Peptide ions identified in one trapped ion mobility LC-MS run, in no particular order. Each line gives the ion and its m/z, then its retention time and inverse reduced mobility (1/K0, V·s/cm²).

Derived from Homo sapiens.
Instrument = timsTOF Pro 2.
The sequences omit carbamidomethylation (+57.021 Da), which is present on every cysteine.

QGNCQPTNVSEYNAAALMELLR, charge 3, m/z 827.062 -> 1/K0 1.069, RT 95.4 min
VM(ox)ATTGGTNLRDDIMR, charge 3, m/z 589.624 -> 1/K0 0.898, RT 50.7 min
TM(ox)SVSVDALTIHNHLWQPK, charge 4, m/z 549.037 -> 1/K0 0.879, RT 67.3 min
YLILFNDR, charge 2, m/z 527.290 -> 1/K0 0.900, RT 72.5 min
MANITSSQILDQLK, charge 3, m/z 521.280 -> 1/K0 0.851, RT 75.6 min
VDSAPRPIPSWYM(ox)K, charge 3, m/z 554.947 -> 1/K0 0.823, RT 56.1 min
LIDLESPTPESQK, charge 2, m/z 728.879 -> 1/K0 1.025, RT 57.6 min
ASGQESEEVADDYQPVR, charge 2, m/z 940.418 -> 1/K0 1.116, RT 47.2 min
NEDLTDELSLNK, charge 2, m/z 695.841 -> 1/K0 1.002, RT 63.0 min
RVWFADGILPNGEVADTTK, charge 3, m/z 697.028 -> 1/K0 0.895, RT 77.1 min
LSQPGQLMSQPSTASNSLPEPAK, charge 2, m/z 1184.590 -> 1/K0 1.298, RT 63.7 min
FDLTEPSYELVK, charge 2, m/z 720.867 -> 1/K0 1.014, RT 75.6 min
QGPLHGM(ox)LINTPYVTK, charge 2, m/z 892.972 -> 1/K0 1.190, RT 58.1 min
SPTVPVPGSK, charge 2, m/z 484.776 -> 1/K0 0.818, RT 41.3 min
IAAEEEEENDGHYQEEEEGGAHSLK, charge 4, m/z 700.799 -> 1/K0 0.982, RT 39.6 min
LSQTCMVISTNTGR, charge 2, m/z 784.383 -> 1/K0 1.047, RT 51.7 min
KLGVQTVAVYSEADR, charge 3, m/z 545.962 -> 1/K0 0.873, RT 53.6 min
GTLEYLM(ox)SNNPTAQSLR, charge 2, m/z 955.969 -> 1/K0 1.159, RT 63.9 min
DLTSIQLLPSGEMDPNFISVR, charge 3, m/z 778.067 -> 1/K0 0.931, RT 100.3 min
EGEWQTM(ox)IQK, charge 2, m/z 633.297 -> 1/K0 0.969, RT 43.6 min
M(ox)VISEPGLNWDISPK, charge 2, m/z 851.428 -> 1/K0 1.115, RT 76.9 min
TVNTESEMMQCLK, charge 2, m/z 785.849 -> 1/K0 1.061, RT 58.0 min
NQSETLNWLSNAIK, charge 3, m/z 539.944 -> 1/K0 0.831, RT 80.4 min
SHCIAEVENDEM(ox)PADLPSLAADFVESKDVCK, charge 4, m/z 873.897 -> 1/K0 1.100, RT 83.2 min
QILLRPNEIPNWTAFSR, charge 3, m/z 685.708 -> 1/K0 0.884, RT 82.8 min
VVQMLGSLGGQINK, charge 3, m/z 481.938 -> 1/K0 0.838, RT 66.2 min
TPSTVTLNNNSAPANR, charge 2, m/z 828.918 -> 1/K0 1.073, RT 38.7 min
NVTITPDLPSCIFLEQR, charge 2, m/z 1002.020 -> 1/K0 1.192, RT 90.1 min
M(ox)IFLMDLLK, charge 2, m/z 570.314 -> 1/K0 0.905, RT 95.4 min
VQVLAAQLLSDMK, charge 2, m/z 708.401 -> 1/K0 1.051, RT 84.9 min
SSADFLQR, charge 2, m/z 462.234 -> 1/K0 0.826, RT 43.6 min
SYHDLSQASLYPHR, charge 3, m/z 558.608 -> 1/K0 0.893, RT 45.0 min
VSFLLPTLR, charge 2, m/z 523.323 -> 1/K0 0.868, RT 82.1 min
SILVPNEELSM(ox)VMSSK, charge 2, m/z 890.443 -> 1/K0 1.121, RT 79.8 min
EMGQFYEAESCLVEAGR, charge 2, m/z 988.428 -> 1/K0 1.144, RT 75.6 min
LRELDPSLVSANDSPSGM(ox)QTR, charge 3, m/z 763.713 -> 1/K0 0.930, RT 56.4 min
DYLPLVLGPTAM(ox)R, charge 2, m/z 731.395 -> 1/K0 1.022, RT 82.1 min
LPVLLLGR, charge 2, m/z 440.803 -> 1/K0 0.832, RT 74.8 min
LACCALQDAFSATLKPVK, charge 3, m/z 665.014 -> 1/K0 0.963, RT 75.5 min
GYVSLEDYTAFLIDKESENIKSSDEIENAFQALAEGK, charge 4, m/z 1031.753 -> 1/K0 1.049, RT 103.6 min
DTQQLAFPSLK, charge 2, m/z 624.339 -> 1/K0 0.974, RT 70.0 min
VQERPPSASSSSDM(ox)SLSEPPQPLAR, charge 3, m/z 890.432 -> 1/K0 1.012, RT 52.4 min
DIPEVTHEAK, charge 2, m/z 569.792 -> 1/K0 0.938, RT 42.3 min
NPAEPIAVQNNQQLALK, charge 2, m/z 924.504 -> 1/K0 1.157, RT 60.5 min
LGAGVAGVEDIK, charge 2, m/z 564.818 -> 1/K0 0.920, RT 55.4 min
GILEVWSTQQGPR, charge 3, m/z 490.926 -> 1/K0 0.813, RT 70.8 min
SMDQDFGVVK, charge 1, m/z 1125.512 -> 1/K0 1.421, RT 54.1 min
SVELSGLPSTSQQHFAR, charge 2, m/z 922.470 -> 1/K0 1.201, RT 56.5 min
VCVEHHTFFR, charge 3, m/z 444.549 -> 1/K0 0.825, RT 37.2 min
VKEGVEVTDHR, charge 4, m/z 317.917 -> 1/K0 0.704, RT 27.1 min
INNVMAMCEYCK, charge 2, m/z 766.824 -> 1/K0 1.025, RT 56.2 min
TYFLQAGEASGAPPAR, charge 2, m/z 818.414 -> 1/K0 1.092, RT 58.2 min
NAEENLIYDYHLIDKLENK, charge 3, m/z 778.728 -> 1/K0 0.994, RT 79.2 min
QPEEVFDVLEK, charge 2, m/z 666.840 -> 1/K0 0.985, RT 71.5 min
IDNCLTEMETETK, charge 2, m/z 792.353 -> 1/K0 1.059, RT 56.5 min
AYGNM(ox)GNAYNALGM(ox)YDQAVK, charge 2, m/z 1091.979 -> 1/K0 1.245, RT 62.1 min
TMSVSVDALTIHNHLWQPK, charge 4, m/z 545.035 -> 1/K0 0.874, RT 73.1 min
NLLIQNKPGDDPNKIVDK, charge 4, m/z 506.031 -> 1/K0 0.872, RT 50.9 min
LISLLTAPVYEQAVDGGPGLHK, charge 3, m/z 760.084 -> 1/K0 1.065, RT 84.5 min
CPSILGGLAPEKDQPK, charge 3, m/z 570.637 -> 1/K0 0.947, RT 57.9 min
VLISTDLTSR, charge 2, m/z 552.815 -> 1/K0 0.906, RT 58.4 min
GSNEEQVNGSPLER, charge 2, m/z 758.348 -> 1/K0 1.005, RT 39.8 min